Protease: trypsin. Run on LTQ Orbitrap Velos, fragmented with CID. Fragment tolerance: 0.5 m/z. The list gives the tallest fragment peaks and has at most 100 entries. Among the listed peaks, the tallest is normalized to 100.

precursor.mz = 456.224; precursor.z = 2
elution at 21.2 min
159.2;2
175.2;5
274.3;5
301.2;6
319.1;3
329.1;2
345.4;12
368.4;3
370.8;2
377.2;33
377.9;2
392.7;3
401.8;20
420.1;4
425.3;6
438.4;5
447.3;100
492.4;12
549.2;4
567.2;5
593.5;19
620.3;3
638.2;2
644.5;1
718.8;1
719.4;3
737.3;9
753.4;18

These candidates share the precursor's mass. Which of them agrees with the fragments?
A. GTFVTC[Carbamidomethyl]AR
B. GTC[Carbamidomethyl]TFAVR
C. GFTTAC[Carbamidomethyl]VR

Final answer: B, GTC[Carbamidomethyl]TFAVR. Matches among the b and y ions: 5 for A, 13 for B and 4 for C.

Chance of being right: 0.99
Peak annotations:
175.2: y1 +R
274.3: y2 +V
345.4: y3 +A
492.4: y4 +F
593.5: y5 +T
753.4: y6 +C[Carbamidomethyl]
377.2: y6 2+
159.2: b2 +GT
319.1: b3 +C[Carbamidomethyl]
420.1: b4 +T
567.2: b5 +F
638.2: b6 +A
737.3: b7 +V
368.4: y6-H2O 2+
301.2: b3-H2O
549.2: b5-H2O
620.3: b6-H2O
719.4: b7-H2O
447.3: precursor-H2O 2+